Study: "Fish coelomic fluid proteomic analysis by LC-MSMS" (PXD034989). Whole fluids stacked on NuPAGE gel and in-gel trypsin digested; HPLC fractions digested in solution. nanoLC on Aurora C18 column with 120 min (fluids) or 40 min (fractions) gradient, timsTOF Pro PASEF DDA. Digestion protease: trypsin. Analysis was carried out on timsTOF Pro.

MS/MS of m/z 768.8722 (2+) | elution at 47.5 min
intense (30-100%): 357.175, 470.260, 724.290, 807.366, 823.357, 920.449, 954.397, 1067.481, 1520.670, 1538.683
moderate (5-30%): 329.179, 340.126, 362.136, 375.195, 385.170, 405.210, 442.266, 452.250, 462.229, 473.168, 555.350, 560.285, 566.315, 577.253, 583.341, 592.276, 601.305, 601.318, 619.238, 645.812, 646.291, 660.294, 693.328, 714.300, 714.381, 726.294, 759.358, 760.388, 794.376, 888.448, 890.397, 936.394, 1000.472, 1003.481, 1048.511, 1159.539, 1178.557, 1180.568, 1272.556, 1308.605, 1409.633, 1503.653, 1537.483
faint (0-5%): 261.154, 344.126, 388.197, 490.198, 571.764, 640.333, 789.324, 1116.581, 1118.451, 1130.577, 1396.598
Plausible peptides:
* IDQLIMVM[Oxidation]DSNNK, probability 0.99
Chemical formula: C63H109N17O23S2
Theoretical neutral mass: 1535.7324 Da
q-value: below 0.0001
From protein: DBH-like monooxygenase protein 2 homolog (LOC113120504, A0A6P6RLI1)
Identified fragments: 261.154 y2 +NK, 375.195 y3 +N, 462.229 y4 +S, 577.253 y5 +D, 724.290 y6 +M[Oxidation], 823.357 y7 +V, 954.397 y8 +M, 1067.481 y9 +I, 1180.568 y10 +L, 357.175 b3 +IDQ, 470.260 b4 +L, 583.341 b5 +I, 714.381 b6 +M, 660.294 y6-CH4SO, 759.358 y7-CH4SO, 890.397 y8-CH4SO, 936.394 y8-H2O, 1003.481 y9-CH4SO, 645.812 y11-H2O²⁺, 452.250 b4-H2O, 566.315 b5-NH3, 329.179 a3, 442.266 a4, 555.350 a5, 362.136 VM[Oxidation]D internal